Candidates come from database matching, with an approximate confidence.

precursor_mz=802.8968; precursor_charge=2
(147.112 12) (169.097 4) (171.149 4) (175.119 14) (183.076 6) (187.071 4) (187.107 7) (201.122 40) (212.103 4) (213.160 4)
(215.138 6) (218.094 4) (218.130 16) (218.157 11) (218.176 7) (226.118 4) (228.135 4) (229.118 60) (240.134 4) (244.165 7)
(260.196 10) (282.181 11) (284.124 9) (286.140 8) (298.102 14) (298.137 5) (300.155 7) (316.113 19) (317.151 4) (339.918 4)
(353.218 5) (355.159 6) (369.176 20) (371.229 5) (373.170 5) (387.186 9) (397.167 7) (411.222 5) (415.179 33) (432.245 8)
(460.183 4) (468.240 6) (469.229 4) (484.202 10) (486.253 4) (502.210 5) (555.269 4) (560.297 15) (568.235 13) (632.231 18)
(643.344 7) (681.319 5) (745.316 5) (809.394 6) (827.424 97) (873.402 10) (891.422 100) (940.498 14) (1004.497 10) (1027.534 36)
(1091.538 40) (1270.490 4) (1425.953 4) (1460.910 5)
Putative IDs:
1. VEADVSLPSM[Oxidation]QGDLK, probability 0.99
Mods: oxidation on M10
Molecular formula: C67H113N17O26S
Bond coverage: 10 of 14
Protein: Protein AHNAK2 (AHNAK2, Q8IVF2)
Labelled peaks:
m/z 891.422: y8
m/z 827.424: y8-CH4SO
m/z 229.118: b2
m/z 201.122: a2
m/z 1091.538: y10
m/z 1027.534: y10-CH4SO
m/z 415.179: b4
m/z 316.113: int EAD
m/z 632.231: int PSM[Oxidation]QGD
m/z 560.297: y5
m/z 298.102: int EAD-H2O
m/z 147.112: y1
m/z 260.196: y2
m/z 873.402: y8-H2O
m/z 1004.497: y9
m/z 387.186: a4
m/z 432.245: y4
m/z 286.140: int ADV
m/z 643.344: y6-CH4SO
m/z 187.107: int VS
m/z 300.155: b3
m/z 397.167: b4-H2O
m/z 373.170: int ADVS
m/z 187.071: int AD
m/z 460.183: int PSM[Oxidation]Q
m/z 169.097: int VS-H2O

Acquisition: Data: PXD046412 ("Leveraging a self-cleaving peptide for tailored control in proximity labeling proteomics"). Sampled organism(s): Homo sapiens. Recorded for this sample: material: cells; extract: streptavidin pull-down of biotinylated proteins. Protein cleavage by trypsin. Source instrument: Q Exactive HF. Charge deconvolution was applied to those fragments whose charge was readable.